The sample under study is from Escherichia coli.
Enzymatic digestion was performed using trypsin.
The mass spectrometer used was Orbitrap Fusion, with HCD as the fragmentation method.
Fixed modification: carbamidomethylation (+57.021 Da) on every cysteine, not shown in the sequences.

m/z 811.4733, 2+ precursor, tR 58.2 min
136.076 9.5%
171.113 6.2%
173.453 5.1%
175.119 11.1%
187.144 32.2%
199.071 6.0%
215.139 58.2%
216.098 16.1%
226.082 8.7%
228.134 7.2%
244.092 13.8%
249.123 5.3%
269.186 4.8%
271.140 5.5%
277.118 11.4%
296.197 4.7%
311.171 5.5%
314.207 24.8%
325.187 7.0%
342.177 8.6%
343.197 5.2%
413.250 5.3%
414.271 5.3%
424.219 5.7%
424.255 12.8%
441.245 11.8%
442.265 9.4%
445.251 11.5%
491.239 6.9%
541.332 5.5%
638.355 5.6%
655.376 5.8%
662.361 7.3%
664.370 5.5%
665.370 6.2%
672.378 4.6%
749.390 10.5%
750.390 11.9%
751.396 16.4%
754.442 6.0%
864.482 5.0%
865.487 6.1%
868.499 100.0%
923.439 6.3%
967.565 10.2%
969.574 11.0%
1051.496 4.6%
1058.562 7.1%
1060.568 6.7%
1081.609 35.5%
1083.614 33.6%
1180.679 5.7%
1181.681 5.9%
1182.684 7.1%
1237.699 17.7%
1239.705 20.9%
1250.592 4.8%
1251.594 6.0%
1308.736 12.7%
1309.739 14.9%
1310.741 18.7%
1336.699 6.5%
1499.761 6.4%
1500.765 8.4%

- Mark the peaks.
  868.50 (y9), 215.14 (b2), 1081.61 (y11), 187.14 (a2), 314.21 (b3), 1310.74 (y14+2i), 1237.70 (y13), 1309.74 (y14+i), 424.26 (b5-H2O), 1308.74 (y14), 445.25 (y5), 175.12 (y1), 967.57 (y10), 442.27 (b5), 342.18 (int AGVN), 228.13 (int VQ), 1182.68 (y12+2i), 325.19 (int PVQ), 171.11 (int VA), 754.44 (b8), 1181.68 (y12+i), 655.38 (b7), 1180.68 (y12), 638.36 (b7-NH3), 541.33 (b6), 271.14 (int GVN), 311.17 (int NVP), 414.27 (a5), 296.20 (b3-H2O), 672.38 (y7)

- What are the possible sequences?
  TLVAGVNVPVQVGGGVR
P(correct): 0.99

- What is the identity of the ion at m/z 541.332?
  m/z 541.332 is labelled b6, which refers to the first 6 residues (TLVAGV), charge 1+.

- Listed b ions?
  b2, b3, b5, b6, b7 and b8.